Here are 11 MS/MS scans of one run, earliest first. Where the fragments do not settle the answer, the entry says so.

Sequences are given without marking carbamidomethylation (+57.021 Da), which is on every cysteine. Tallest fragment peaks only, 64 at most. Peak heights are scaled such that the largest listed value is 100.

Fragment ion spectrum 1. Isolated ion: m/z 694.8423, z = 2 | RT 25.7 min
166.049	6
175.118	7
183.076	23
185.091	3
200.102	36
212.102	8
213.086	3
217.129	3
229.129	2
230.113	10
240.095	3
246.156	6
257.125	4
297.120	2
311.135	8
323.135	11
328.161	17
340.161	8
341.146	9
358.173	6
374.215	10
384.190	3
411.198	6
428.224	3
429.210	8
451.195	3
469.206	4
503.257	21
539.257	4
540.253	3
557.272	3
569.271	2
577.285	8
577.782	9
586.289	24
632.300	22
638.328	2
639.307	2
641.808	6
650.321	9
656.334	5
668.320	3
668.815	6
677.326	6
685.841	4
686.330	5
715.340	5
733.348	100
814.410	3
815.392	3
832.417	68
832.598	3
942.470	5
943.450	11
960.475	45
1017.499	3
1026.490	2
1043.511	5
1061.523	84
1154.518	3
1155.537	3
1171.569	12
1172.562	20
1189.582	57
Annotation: y1 +R at 175.12, y2 +A at 246.16, y3 +Q at 374.22, y4 +E at 503.26, y5 +E at 632.30, y6 +T at 733.35, y7 +V at 832.42, y8 +Q at 960.48, y9 +T at 1061.52, y10 +Q at 1189.58, b2 +AQ at 200.10, b3 +Q at 328.16, b4 +T at 429.21, b5 +Q at 557.27, b6 +V at 656.33, y2-NH3 at 229.13, y6-H2O at 715.34, y6-H2O(2+) at 358.17, y7-H2O at 814.41, y7-NH3 at 815.39, y8-H2O at 942.47, y8-NH3 at 943.45, y9-H2O at 1043.51, y10-H2O at 1171.57, y10-NH3 at 1172.56, y10-H2O(2+) at 586.29, y11-H2O(2+) at 650.32, b2-NH3 at 183.08, b3-NH3 at 311.14, b4-H2O at 411.20, b5-H2O at 539.26, b6-H2O at 638.33, b6-NH3 at 639.31, parent-H2O(2+) at 685.84, parent-NH3(2+) at 686.33, internal QT-H2O at 212.10, internal QT at 230.11, internal QQ at 257.13
Interpretation: AQQTQVTEEQAR
Estimated confidence: 99%
Also possible: n/a
Calculated mass: 1387.6692 Da
Mass error: +0.6 ppm
Share of listed intensity explained: 85%

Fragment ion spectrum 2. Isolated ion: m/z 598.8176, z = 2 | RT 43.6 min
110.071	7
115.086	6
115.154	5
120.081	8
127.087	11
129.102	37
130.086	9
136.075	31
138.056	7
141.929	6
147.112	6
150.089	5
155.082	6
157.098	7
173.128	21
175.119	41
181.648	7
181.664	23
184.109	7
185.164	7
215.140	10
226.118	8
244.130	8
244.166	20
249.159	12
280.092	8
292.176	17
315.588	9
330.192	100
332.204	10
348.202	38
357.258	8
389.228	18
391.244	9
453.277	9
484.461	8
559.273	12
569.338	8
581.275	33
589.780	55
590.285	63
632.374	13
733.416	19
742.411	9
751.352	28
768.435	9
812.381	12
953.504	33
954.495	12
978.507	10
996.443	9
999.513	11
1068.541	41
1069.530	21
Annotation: y1 +R at 175.12, y6 at 632.37, y7 +T at 733.42, y9 +GY at 953.50, y10 +D at 1068.54, b2 +KD at 244.13, b2-H2O at 226.12, imm(Y) at 136.08
Interpretation: KDGYTSTVLGR
Estimated confidence: 99%
Also possible: n/a
Calculated mass: 1195.6197 Da
Mass error: +0.8 ppm
Share of listed intensity explained: 20%

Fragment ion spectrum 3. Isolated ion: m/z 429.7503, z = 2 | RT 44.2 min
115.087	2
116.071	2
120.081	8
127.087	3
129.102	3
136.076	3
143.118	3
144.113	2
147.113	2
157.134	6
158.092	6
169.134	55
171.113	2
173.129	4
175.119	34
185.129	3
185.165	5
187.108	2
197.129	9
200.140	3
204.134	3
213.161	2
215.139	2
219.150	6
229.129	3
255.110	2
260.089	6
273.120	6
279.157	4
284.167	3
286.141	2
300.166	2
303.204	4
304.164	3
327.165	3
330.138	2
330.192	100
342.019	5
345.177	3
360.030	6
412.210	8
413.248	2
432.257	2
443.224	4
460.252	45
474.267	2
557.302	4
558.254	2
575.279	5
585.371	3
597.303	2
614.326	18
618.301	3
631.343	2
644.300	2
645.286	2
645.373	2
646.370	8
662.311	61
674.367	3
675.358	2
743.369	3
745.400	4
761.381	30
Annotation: y1 +K at 147.11, y2 +G at 204.13, y3 +V at 303.20, y6 +EEI at 674.37, y7 +A at 745.40, b2 +LA at 185.13, y1-H2O at 129.10, y2-NH3 at 187.11, a2 at 157.13
Interpretation: LAEEIVGK
Estimated confidence: 90%
Also possible: n/a
Calculated mass: 857.4858 Da
Mass error: +0.2 ppm
Share of listed intensity explained: 6%

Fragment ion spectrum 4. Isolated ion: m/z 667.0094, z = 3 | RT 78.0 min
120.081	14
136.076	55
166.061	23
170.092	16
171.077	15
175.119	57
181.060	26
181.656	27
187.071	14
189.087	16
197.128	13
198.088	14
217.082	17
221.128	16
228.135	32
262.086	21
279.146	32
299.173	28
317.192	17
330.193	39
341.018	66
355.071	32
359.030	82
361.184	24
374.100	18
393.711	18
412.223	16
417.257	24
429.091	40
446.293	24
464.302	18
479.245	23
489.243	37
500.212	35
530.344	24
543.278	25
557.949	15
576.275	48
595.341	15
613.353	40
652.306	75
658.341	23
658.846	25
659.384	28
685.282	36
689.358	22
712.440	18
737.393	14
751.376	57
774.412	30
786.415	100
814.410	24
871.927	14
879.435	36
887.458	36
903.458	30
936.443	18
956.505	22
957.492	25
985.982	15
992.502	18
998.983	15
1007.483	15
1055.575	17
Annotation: y1 +R at 175.12, y3 +AA at 317.19, y5 +GD at 489.24, y6 +S at 576.28, y7 +L at 689.36, y8 +P at 786.42, y8(2+) at 393.71, y9 +T at 887.46, b2 +LN at 228.14, b3 +A at 299.17
Interpretation: LNALEGTGEVQTPLSGDAAR
Estimated confidence: 90%
Also possible: n/a
Calculated mass: 1998.0018 Da
Mass error: +2.3 ppm
Share of listed intensity explained: 22%

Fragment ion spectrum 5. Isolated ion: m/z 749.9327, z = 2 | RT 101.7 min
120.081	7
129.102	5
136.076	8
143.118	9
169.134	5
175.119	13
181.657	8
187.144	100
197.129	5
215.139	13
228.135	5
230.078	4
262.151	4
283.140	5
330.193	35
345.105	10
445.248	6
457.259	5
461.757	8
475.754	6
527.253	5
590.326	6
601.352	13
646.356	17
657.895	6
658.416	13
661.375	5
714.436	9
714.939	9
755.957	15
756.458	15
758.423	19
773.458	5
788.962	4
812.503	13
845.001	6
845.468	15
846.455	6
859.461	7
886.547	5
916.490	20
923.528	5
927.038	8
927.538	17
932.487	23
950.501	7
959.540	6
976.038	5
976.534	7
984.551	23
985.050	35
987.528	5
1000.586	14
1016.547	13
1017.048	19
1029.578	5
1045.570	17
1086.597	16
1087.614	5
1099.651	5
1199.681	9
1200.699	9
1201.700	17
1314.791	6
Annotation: y1 +R at 175.12, y6 at 658.42, y7 +D at 773.46, y8 +L at 886.55, y9 +N at 1000.59, y10 +V at 1099.65, y11 +T at 1200.70, b3 +VAG at 228.14, a2 at 143.12
Interpretation: VAGATVNLDGLLTVR
Estimated confidence: 90%
Also possible: n/a
Calculated mass: 1497.8515 Da
Mass error: -0.4 ppm
Share of listed intensity explained: 10%

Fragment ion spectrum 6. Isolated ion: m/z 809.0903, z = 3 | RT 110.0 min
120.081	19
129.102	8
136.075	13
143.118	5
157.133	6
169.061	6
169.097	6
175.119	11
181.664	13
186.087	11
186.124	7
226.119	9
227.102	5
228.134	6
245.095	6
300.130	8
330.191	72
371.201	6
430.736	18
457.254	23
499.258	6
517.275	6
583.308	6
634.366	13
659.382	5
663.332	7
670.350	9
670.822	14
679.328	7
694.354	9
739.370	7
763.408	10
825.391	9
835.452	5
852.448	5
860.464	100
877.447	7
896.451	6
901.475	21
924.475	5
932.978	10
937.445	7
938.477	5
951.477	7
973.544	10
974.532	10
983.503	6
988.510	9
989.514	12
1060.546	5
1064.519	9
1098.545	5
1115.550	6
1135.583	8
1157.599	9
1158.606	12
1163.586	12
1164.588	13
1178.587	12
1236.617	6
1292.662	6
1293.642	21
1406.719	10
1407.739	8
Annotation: y1 +R at 175.12, y6 at 694.35, y7 +M at 825.39, y8 +L at 938.48, y11 +PGA at 1163.59, a2 at 143.12, imm(F) at 120.08, y11 isotope at 1164.59
Interpretation: IGVPSQNPNLIEPGALMSGFVER
Estimated confidence: 60%
Also possible: n/a
Looks chimeric with: GQNVYPM[Oxidation]TLLGTFSPYMVVHR, 3+, precursor 809.41. Ions: b2 at 186.09, b3 at 300.13, y7 at 901.48, y10 at 1236.62, y11 at 1293.64, y12 at 1406.72

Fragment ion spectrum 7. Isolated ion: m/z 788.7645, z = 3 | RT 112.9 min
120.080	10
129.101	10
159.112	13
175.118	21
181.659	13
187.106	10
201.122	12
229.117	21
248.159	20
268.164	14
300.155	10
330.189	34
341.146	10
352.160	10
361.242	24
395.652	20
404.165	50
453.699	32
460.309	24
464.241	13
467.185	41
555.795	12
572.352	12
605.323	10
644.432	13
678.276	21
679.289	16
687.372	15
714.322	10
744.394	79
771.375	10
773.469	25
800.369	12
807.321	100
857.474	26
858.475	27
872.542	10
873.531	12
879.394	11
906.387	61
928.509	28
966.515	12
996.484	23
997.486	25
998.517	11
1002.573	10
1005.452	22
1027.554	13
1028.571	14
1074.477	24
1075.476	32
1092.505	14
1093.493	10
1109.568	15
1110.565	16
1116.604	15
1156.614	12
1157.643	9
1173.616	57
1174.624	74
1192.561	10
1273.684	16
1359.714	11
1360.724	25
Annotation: y1 +R at 175.12, y5 at 572.35, y6 +D at 687.37, y7 +G at 744.39, y8 +L at 857.47, y9 +A at 928.51, y11 +EV at 1156.61, b8 at 800.37, b10 +PV at 996.48, b11 +L at 1109.57, b9-H2O at 879.39, y8 isotope at 858.48, b10 isotope at 997.49, b11 isotope at 1110.57
Interpretation: LLTDANGDPVLVEVALGDNAVLR
Estimated confidence: 90%
Also possible: n/a
Calculated mass: 2363.2696 Da
Mass error: +0.9 ppm
Share of listed intensity explained: 23%
Looks chimeric with: HDVDPNEVVSVGDEVEALVLTK, 3+, precursor 788.74. Ions: y2 at 248.16, b3 at 352.16, y3 at 361.24, y4 at 460.31, b4 at 467.19, b6 at 678.28, y7 at 773.47, b7 at 807.32, b8 at 906.39, b9 at 1005.45, y10 at 1116.60, y11 at 1173.62, y13 at 1359.71

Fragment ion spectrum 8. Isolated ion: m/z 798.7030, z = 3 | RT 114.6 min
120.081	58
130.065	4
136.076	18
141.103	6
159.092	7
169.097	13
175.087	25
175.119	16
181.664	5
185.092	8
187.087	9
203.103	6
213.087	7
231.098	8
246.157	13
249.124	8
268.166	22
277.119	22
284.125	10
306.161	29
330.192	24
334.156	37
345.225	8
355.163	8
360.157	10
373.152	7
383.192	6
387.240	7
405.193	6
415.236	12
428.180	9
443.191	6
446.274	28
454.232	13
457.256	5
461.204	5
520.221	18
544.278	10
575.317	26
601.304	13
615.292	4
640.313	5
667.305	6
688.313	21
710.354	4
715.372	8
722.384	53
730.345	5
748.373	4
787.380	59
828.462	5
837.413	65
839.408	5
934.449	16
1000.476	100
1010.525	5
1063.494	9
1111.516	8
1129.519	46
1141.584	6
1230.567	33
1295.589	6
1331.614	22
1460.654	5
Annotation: y1 +R at 175.12, y2 +A at 246.16, y3 +V at 345.23, y4 +T at 446.27, y5 +E at 575.32, y6 +F at 722.38, y7 +D at 837.41, y8 +Y at 1000.48, y9 +E at 1129.52, y10 +T at 1230.57, y11 +T at 1331.61, y12 +E at 1460.65, b2 +FW at 334.16, b3 +A at 405.19, b4 +D at 520.22, b6 +PA at 688.31, b7 +V at 787.38, b8 +F at 934.45, b9 +E at 1063.49, y9-H2O at 1111.52, a2 at 306.16, internal PA-CO at 141.10, internal PA at 169.10, internal DP-CO at 185.09, internal TT at 203.10, internal DP at 213.09, internal ET at 231.10, internal FE-CO at 249.12, internal PAV at 268.17, internal FE at 277.12, internal ADP at 284.13, internal ADPA at 355.16, internal WAD at 373.15, internal DPAV at 383.19, internal PAVF at 415.24, internal PAVFE at 544.28, imm(F) at 120.08, imm(Y) at 136.08, imm(W) at 159.09
Interpretation: FWADPAVFETTEYDFETVAR
Estimated confidence: 99%
Also possible: n/a
Calculated mass: 2393.0852 Da
Mass error: +0.8 ppm
Share of listed intensity explained: 81%

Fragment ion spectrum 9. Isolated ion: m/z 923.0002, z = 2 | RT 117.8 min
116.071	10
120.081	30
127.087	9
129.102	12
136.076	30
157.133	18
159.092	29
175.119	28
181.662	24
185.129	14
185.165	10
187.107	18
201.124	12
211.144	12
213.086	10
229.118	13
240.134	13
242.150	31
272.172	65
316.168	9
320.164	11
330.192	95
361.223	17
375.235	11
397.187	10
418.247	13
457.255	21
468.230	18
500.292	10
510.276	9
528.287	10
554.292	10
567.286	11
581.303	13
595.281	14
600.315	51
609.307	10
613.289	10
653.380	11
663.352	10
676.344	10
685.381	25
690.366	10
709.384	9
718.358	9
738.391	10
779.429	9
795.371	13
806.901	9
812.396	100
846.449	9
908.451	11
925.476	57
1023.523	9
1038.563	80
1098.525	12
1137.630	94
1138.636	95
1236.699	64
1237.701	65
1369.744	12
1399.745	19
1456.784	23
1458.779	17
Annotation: y1 +R at 175.12, y4 +VYY at 600.32, y6 +PD at 812.40, y7 +L at 925.48, y8 +L at 1038.56, y9 +V at 1137.63, y10 +V at 1236.70, y12 +GY at 1456.78, b2 +LA at 185.13, b3 +G at 242.15, b6 +FGY at 609.31, y6-NH3 at 795.37, y7-NH3 at 908.45, b7-H2O at 690.37, a2 at 157.13, internal LP at 211.14, internal PD at 213.09, internal GYV at 320.16, imm(F) at 120.08, imm(Y) at 136.08, y9 isotope at 1138.64, y10 isotope at 1237.70
Interpretation: LAGFGYVVLLPDVYYR
Estimated confidence: 99%
Also possible: n/a
Calculated mass: 1843.9873 Da
Mass error: -0.8 ppm
Share of listed intensity explained: 56%

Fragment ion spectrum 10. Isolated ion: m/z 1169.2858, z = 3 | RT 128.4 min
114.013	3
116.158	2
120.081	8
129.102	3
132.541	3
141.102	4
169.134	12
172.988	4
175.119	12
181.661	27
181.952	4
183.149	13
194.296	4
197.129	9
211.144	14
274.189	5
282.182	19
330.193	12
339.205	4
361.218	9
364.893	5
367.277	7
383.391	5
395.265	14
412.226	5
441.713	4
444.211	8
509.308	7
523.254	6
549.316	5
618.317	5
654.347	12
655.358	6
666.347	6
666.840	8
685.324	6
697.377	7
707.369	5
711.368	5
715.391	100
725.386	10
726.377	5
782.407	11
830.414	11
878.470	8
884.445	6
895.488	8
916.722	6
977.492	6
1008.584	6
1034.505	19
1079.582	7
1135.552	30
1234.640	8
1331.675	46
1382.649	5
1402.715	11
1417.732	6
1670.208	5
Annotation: y1 +R at 175.12, y2 +V at 274.19, y3 +S at 361.22, y6 +PWA at 715.39, y7 +D at 830.41, y8 +F at 977.49, y9 +G at 1034.51, y10 +T at 1135.55, y11 +V at 1234.64, y12 +P at 1331.68, y12(2+) at 666.35, y13 +A at 1402.72, b7 at 711.37, b8 +A at 782.41, b9 +L at 895.49, b10 +L at 1008.58, y6-H2O at 697.38, b9-NH3 at 878.47, internal VP-CO at 169.13, internal PL-CO at 183.15, internal VP at 197.13, internal PL at 211.14, internal PLA at 282.18, internal PLAL at 395.27, internal SELN at 444.21, imm(F) at 120.08
Interpretation: GSELNPLALLASQGVPLALGSDAPVTGFDPWASVR
Estimated confidence: 90%
Also possible: n/a
Calculated mass: 3504.8253 Da
Mass error: +2.9 ppm
Share of listed intensity explained: 66%

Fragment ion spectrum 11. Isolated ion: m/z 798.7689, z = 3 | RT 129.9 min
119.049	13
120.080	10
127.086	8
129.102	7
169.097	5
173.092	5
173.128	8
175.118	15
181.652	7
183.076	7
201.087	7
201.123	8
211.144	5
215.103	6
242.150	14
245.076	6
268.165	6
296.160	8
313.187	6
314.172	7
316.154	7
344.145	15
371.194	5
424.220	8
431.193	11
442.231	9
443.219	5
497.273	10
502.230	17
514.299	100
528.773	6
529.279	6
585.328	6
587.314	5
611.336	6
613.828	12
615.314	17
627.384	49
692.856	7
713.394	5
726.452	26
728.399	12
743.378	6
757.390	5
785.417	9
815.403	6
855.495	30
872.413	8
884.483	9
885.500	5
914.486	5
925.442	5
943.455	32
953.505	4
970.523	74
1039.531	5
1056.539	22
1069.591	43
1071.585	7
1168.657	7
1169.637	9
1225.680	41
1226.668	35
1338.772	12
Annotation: y1 +R at 175.12, y4 +PIE at 514.30, y5 +L at 627.38, y6 +V at 726.45, y7 +E at 855.50, y8 +D at 970.52, y9 +V at 1069.59, y10 +V at 1168.66, y11 +G at 1225.68, y12 +I at 1338.77, b2 +EA at 201.09, b3 +I at 314.17, b4 +Q at 442.23, b7 +PAF at 757.39, b8 +D at 872.41, b9 +A at 943.46, b10 +I at 1056.54, y4-NH3 at 497.27, y8-NH3 at 953.51, y16-NH3(2+) at 884.48, b2-H2O at 183.08, b3-H2O at 296.16, b4-H2O at 424.22, b9-H2O at 925.44, a2 at 173.09, internal PA at 169.10, internal LP at 211.14, internal VD at 215.10, internal IQ at 242.15, internal DE at 245.08, internal AIQ at 313.19, internal VDE at 344.15, internal GVVD at 371.19, internal PAFD at 431.19, internal PAFDA at 502.23, internal PAFDAI at 615.31, imm(F) at 120.08
Interpretation: EAIQPAFDAIIGVVDEVLPIER
Estimated confidence: 99%
Also possible: n/a
Calculated mass: 2393.2842 Da
Mass error: +0.3 ppm
Share of listed intensity explained: 75%

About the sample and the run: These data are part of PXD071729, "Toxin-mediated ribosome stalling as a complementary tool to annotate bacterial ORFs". Source species: Mycobacterium tuberculosis H37Rv. Digestion: trypsin. Measured on Orbitrap Eclipse.